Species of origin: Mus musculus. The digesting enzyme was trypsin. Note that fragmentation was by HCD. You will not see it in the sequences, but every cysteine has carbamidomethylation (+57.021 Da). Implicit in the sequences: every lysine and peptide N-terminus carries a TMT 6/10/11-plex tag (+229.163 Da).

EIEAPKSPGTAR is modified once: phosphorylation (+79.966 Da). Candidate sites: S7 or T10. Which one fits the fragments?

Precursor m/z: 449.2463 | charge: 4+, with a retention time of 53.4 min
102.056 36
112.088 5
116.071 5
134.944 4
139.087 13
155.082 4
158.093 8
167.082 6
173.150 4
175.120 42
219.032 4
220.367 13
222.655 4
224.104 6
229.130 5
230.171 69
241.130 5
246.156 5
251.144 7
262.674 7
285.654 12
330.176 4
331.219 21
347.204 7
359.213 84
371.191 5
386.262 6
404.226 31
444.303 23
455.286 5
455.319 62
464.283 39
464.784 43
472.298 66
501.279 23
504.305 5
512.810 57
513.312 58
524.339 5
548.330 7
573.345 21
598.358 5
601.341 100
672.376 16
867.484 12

The answer is S7, corresponding to EIEAPKS[Phospho]PGTAR. Supporting ion data: y3 at 347.204, y4 at 404.226 and y5 at 501.279. Fit: S7, not T10.

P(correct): 99%
Matched peaks: 601.341: b3, 359.213: b1, 230.171: tag ion, 472.298: b2, 455.319: int(PK), 513.312: y8-98(2+) M+1, 512.810: y8-98(2+), 464.784: y7-98(2+) M+1, 175.120: y1, 464.283: y7-98(2+), 102.056: E immonium, 404.226: y4, 444.303: a2, 501.279: y5, 331.219: a1, 573.345: a3, 672.376: b4, 285.654: y6-98(2+), 158.093: y1-17, 347.204: y3, 548.330: y9-98(2+), 251.144: y5(2+), 246.156: y2, 229.130: y2-17, 598.358: b7-98(2+), 112.088: R-17 immonium, 330.176: y3-17, 155.082: int(PG)